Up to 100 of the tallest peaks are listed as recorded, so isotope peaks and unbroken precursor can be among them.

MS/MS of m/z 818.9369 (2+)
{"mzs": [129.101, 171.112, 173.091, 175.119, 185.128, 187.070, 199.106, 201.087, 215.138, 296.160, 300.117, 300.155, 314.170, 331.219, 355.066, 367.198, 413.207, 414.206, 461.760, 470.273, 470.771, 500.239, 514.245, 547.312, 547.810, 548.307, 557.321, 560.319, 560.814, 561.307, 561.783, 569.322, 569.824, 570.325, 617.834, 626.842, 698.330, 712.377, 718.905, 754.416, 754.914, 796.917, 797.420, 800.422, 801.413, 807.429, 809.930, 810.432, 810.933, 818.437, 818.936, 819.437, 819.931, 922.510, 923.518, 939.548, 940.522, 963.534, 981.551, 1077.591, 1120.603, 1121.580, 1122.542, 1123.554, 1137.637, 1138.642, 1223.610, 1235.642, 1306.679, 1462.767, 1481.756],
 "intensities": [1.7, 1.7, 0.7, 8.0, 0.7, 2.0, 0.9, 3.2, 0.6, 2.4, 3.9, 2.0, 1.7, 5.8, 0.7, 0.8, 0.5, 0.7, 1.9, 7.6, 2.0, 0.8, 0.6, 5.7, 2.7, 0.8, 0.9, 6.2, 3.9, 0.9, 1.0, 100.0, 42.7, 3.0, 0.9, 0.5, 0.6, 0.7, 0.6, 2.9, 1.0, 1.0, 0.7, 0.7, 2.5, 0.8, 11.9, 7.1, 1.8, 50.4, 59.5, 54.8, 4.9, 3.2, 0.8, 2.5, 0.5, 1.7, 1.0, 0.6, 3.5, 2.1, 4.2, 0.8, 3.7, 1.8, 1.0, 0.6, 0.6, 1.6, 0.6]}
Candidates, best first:
#1 EALADPTPLTAPERR (confident)
Mods: none; Theoretical neutral mass: 1635.8580 Da; Error: +0.7 ppm; Bond coverage: 9 of 14; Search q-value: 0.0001; Source protein: DUF5926 domain-containing protein (FRAAL6720, Q0RB45); Location: 278-292; Species: Frankia alni; Precursor neutral mass: 1635.859 Da; Stretches of unproven order: P6-T7, P8-A11, P12-E13
Fragment annotation:
ion	m/z
y_10²⁺	569.322
precursor²⁺	818.936
precursor²⁺ iso1	819.437
y_10²⁺ iso1	569.824
precursor-H2O²⁺	809.930
y_1	175.119
y_8²⁺	470.273
precursor-H2O²⁺ iso1	810.432
y_10-H2O²⁺	560.319
y_2	331.219
y_10	1137.637
y_10-NH3	1120.603
y_8-NH3	922.510
b_2	201.087
y_10²⁺ iso2	570.325
y_14²⁺	754.416
y_8	939.548
b_3-H2O	296.160
y_8²⁺ iso1	470.771
internal LAD	300.155
internal AD	187.070
y_8-NH3²⁺	461.760
y_10 iso1	1138.642
precursor-H2O²⁺ iso2	810.933
b_3	314.170
internal PT-CO	171.112
b_14	1462.767
y_14²⁺ iso1	754.914
y_4	557.321
internal PT	199.106
y_11-H2O²⁺	617.834
b_4-H2O	367.198
b_5	500.239
y_8-NH3 iso1	923.518
internal AL	185.128
a_2	173.091
y_6-NH3	712.377
y_13²⁺	718.905
internal LT	215.138
y_11-NH3	1235.642
b_7	698.330
y_12-NH3	1306.679
y_11²⁺	626.842

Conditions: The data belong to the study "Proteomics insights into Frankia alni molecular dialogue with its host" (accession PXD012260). Derived from Frankia alni ACN14a. Experimental condition: strain: ACN14a. The digesting enzyme was trypsin. The spectra were recorded on Q Exactive.